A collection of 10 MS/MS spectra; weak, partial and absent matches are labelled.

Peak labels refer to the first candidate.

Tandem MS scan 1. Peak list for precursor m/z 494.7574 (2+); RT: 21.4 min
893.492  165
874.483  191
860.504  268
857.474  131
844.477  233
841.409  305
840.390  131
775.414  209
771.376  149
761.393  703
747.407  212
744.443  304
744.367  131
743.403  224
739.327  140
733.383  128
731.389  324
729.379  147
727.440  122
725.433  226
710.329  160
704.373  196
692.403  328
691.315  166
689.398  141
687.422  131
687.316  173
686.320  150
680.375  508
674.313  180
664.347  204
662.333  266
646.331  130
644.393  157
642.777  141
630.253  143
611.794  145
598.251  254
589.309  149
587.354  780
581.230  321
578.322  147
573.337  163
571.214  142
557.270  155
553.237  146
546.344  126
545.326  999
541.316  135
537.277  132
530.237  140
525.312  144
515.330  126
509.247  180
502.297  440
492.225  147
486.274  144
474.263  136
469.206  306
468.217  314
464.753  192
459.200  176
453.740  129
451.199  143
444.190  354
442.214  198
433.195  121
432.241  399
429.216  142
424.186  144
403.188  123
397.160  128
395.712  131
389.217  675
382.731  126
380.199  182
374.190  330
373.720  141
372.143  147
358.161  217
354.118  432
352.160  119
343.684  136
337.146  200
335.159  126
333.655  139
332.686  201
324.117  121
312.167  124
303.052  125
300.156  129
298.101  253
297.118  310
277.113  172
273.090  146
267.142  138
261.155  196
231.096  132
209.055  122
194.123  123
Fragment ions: nothing assigned
Suggested sequence: none found

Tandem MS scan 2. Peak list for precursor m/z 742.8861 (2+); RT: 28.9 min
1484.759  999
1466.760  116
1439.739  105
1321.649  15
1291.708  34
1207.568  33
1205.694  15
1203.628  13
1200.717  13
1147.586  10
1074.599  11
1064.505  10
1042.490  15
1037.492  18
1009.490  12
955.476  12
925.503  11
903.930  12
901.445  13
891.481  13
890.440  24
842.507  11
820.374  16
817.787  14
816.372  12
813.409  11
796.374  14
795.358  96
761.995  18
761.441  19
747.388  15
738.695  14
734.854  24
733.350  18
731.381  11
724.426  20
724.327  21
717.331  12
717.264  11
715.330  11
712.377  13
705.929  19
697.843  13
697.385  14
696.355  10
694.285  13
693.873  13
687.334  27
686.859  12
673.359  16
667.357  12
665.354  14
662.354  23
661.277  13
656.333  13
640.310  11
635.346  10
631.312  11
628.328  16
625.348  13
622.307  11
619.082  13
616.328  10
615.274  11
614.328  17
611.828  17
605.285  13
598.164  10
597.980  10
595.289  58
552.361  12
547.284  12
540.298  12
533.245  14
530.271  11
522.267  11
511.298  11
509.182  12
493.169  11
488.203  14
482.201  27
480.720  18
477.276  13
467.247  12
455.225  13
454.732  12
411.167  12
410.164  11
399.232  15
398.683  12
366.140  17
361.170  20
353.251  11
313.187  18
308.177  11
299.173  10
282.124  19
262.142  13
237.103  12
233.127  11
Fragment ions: 282.124 b2 | 411.167 b3 | 454.732 b8^2+ | 482.201 b4 | 595.289 b5 | 724.327 b6 | 761.441 y7 | 795.358 b7 | 890.440 b8-H2O | 1009.490 a9 | 1037.492 b9 | 1074.599 y10 | 1203.628 y11 | 1207.568 b11-H2O | 1484.759 parent
Suggested sequence: H(+57.02)SEALEALETSIK
Chance of being right: 20%
Not ruled out: (+57.02)-HSEALEALETSIK (10%); HSE(+57.02)ALEALETSIK (5%)

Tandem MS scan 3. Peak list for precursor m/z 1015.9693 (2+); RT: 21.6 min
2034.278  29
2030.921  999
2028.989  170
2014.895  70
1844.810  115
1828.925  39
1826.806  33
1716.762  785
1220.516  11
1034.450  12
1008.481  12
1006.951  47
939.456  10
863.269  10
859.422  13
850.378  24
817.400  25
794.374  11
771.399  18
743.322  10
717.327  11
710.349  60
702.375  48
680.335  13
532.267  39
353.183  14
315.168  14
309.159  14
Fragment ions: 309.159 PPN internal | 315.168 b3 | 532.267 y4 | 702.375 y6 | 710.349 b7 | 794.374 b8-NH3 | 817.400 y7 | 850.378 y16-NH3^2+ | 1006.951 parent-H2O^2+ | 1220.516 y11 | 1716.762 y16 | 1826.806 y17-H2O | 1844.810 y17 | 2030.921 parent
Suggested sequence: SVQPPNSTSDSNN(+0.98)GLGNWR
Chance of being right: 90%
Not ruled out: none found

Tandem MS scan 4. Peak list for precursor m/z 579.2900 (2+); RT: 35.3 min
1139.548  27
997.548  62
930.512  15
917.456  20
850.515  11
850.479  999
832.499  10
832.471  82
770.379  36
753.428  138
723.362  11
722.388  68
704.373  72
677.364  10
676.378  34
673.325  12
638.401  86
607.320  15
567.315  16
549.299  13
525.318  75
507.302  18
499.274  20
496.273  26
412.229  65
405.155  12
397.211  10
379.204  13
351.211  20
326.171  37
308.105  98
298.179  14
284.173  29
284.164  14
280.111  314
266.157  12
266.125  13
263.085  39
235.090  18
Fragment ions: 266.125 GAH internal | 280.111 a2 | 284.173 y2 | 308.105 b2 | 326.171 PDI internal | 405.155 b3 | 412.229 y4 | 499.274 y9^2+ | 525.318 y5 | 567.315 PDIIGA internal | 638.401 y6 | 753.428 y7 | 832.471 y8-H2O | 850.479 y8 | 997.548 y9
Suggested sequence: C(+57.02)FPDIIGAHK
Chance of being right: 99%
Not ruled out: none found

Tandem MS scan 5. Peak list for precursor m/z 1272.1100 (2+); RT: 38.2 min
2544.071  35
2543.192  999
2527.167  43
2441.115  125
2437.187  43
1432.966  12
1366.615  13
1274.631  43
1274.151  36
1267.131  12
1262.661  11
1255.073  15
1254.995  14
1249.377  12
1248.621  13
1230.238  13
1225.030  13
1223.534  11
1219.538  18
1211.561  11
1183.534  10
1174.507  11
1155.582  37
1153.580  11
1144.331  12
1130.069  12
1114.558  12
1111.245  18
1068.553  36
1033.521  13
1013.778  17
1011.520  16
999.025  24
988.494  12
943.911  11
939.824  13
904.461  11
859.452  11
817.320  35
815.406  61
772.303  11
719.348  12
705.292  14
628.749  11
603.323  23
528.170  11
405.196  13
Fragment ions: nothing assigned
Suggested sequence: not identified

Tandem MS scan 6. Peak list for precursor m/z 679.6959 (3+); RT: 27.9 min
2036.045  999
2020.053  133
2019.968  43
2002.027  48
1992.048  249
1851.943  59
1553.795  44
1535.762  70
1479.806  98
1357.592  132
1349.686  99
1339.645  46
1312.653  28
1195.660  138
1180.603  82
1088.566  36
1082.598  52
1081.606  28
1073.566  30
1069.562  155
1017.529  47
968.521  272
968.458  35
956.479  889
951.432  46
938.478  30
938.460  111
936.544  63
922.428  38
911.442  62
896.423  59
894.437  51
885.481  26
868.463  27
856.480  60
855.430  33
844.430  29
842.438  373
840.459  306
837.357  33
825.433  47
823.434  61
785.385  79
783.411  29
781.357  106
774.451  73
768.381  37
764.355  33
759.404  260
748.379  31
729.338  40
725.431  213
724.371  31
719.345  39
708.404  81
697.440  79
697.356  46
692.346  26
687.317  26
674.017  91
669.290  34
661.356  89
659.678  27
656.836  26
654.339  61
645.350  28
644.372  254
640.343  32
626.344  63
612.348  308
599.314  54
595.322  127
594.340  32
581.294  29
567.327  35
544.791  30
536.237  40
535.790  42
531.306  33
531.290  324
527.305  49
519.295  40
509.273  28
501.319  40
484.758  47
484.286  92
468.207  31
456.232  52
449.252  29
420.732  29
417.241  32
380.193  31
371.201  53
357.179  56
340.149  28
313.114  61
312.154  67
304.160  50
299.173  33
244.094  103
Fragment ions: 340.149 b3-H2O | 674.017 parent-NH3^3+ | 748.379 b14-NH3^2+ | 825.433 b7 | 840.459 y15^2+ | 894.437 y8-NH3
Suggested sequence: EEVEKLPTLSTDGLRGHR
Chance of being right: 25%
Not ruled out: none found

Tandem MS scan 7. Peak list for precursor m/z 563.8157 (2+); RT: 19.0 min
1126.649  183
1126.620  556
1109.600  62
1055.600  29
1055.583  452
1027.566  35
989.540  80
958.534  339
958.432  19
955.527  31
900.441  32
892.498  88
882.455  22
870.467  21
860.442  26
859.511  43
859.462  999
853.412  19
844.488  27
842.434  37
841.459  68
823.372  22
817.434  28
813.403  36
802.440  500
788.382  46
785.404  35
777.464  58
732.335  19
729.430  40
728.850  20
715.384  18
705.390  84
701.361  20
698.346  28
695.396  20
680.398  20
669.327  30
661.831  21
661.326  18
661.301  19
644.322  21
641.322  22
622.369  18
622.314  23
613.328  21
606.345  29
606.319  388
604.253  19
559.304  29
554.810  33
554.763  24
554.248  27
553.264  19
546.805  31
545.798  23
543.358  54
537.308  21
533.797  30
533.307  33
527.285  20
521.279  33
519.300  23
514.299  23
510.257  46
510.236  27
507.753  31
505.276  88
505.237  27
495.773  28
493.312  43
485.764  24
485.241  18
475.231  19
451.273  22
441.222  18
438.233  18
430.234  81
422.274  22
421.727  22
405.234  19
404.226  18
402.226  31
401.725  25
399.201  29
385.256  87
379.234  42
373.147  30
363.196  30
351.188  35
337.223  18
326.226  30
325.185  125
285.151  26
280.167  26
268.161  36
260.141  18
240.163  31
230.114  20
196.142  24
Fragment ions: 230.114 ASA internal | 268.161 b3 | 325.185 b4 | 401.725 y8^2+ | 404.226 y4 | 421.727 y9-NH3^2+ | 430.234 y9^2+ | 505.276 y5 | 519.300 y11-H2O^2+ | 554.810 parent-H2O^2+ | 606.319 y6 | 705.390 y7 | 785.404 y8-NH3 | 802.440 y8 | 841.459 y9-H2O | 842.434 y9-NH3 | 859.462 y9 | 958.534 y10 | 1055.583 y11 | 1126.620 parent
Suggested sequence: APVGPVTTASAR
Chance of being right: 99%
Not ruled out: none found

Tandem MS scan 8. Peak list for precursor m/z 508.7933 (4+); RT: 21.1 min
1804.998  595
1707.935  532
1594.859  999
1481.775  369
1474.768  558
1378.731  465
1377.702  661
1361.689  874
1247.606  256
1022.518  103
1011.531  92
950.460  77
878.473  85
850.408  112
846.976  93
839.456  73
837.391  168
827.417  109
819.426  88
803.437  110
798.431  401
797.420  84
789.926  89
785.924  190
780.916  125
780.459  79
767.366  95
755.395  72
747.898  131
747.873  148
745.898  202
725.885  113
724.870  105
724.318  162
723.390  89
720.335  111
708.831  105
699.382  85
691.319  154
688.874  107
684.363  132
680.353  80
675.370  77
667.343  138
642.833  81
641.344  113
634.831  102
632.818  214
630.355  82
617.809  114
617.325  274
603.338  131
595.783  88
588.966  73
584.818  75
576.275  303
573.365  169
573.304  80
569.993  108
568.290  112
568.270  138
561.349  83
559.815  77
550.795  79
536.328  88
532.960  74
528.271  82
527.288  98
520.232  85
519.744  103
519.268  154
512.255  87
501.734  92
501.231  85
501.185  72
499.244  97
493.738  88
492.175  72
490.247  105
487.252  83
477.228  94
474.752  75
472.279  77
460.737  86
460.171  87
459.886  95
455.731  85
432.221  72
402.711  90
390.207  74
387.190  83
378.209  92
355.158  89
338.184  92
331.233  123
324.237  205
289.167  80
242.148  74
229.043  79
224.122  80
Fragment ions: 331.233 y3 | 569.993 y14^3+ | 573.365 y5 | 675.370 y11-H2O^2+ | 684.363 y11^2+ | 785.924 b13-H2O^2+ | 1481.775 y12 | 1594.859 y13 | 1707.935 y14 | 1804.998 y15
Suggested sequence: VKPLLNSIRH(+57.02)EDELLAK
Chance of being right: 20%
Not ruled out: VKPLLNSIRHE(+57.02)DELLAK (5%); VKPLLNSIRHED(+57.02)ELLAK (5%)

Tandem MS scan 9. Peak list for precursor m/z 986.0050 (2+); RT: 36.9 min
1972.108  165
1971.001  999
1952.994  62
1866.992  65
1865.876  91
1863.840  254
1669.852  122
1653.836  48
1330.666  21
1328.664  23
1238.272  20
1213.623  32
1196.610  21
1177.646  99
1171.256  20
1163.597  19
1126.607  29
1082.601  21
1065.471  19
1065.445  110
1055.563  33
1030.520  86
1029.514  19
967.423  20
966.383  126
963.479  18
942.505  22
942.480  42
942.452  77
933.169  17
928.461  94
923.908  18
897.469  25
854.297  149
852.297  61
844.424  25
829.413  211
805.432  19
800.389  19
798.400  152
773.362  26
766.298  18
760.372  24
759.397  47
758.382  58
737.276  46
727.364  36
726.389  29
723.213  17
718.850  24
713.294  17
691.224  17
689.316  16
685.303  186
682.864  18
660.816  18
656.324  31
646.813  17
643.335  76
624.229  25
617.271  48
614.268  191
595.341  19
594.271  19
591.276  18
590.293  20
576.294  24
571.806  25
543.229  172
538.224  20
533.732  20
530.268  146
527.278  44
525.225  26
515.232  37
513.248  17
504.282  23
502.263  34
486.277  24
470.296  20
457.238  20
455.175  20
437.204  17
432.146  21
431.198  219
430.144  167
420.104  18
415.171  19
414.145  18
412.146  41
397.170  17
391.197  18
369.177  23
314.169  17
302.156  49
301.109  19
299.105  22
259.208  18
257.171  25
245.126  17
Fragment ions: 302.156 b2 | 431.198 b3 | 527.278 y4 | 530.268 b4 | 571.806 y10^2+ | 656.324 y12-NH3^2+ | 758.382 b6 | 829.413 b7 | 928.461 y8 | 942.505 b8 | 1029.514 y9 | 1126.607 b10-H2O | 1196.610 y11-NH3 | 1213.623 y11 | 1328.664 y12 | 1669.852 y15 | 1971.001 parent
Suggested sequence: (+57.02)-IMEVIDAITTTAQSHQR
Chance of being right: 70%
Not ruled out: none found

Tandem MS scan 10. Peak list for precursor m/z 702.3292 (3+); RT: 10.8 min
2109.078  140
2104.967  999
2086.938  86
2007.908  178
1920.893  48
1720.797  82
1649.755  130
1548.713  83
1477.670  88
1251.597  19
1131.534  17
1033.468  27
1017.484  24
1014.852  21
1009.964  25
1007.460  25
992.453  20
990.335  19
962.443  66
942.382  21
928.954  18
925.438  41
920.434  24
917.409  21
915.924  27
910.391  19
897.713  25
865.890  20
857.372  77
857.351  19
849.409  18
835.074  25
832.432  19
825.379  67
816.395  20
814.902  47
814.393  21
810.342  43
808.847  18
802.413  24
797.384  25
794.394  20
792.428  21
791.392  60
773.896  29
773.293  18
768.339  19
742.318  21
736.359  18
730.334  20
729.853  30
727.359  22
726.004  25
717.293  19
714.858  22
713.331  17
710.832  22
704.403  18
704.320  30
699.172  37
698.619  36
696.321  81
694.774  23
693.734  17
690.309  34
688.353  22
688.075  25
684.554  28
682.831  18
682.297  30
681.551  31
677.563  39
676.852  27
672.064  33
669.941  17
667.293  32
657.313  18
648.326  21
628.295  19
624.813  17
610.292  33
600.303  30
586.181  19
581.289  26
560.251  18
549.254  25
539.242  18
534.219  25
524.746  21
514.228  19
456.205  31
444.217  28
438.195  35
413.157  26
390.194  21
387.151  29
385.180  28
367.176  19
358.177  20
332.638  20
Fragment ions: 390.194 y4 | 438.195 b5-H2O | 456.205 b5 | 524.746 y10^2+ | 539.242 b6-H2O | 600.303 a7 | 610.292 b7-H2O | 624.813 y12^2+ | 628.295 b7 | 667.293 b8-H2O | 696.321 parent-H2O^3+ | 710.832 y14^2+ | 730.334 y15-H2O^2+ | 791.392 y8 | 816.395 y17-H2O^2+ | 825.379 y17^2+ | 857.372 b10 | 920.434 y9 | 925.438 y19^2+ | 1131.534 y11-H2O | 1477.670 y15 | 1548.713 y16 | 1649.755 y17 | 1720.797 y18 | 1920.893 y20 | 2007.908 y21 | 2104.967 parent
Suggested sequence: PSAEATAGGDVTQESGKEDAGK
Chance of being right: 99%
Not ruled out: none found

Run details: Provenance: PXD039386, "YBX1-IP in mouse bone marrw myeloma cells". The origin of the sample is Mus musculus. Proteins interacting with YBX1 were immunoprecipitated from total lysate of mouse bone marrow myeloma cells using a YBX1 antibody and identified by mass spectrometry. Experimental condition: material: bone marrow myeloma cells; treatment: immunoprecipitation with anti-YBX1 antibody; extract: YBX1 immunoprecipitate, in-gel trypsin digest. Peptides were produced with trypsin as the protease. The peptide ions were fragmented by CID; the mass spectrometer was Q Exactive HF.